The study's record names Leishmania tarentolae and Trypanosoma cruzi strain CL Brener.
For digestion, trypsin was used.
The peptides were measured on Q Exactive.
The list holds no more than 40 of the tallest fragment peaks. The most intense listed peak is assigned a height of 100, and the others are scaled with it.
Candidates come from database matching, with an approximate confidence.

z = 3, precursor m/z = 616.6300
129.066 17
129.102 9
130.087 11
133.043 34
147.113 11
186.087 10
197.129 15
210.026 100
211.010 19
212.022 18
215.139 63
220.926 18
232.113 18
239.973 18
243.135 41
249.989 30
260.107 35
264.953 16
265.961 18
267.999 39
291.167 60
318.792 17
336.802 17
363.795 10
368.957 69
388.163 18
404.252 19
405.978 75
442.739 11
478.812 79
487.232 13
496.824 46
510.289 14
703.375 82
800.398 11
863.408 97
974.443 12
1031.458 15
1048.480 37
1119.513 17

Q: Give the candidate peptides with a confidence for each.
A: EIVC[+57.0215]VQAGQC[+57.0215]GNQIGSK, 0.99

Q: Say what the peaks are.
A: 147.113: y1; 291.167: y3; 404.252: y4; 703.375: y7; 863.408: y8; 1048.480: y10; 243.135: b2; 800.398: b7; 129.102: y1-18; 130.087: y1-17; 974.443: y9-17; 487.232: y9-18^2+; 1031.458: y10-17; 215.139: a2; 388.163: internal C[+57.0215]VQ; 133.043: imm(C(cam))

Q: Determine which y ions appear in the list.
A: y1, y3, y4, y7, y8 and y10.

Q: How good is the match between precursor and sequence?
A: Compared with the calculated m/z (616.6295), the error amounts to +0.9 ppm.

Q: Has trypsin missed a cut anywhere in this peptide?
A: No site was missed.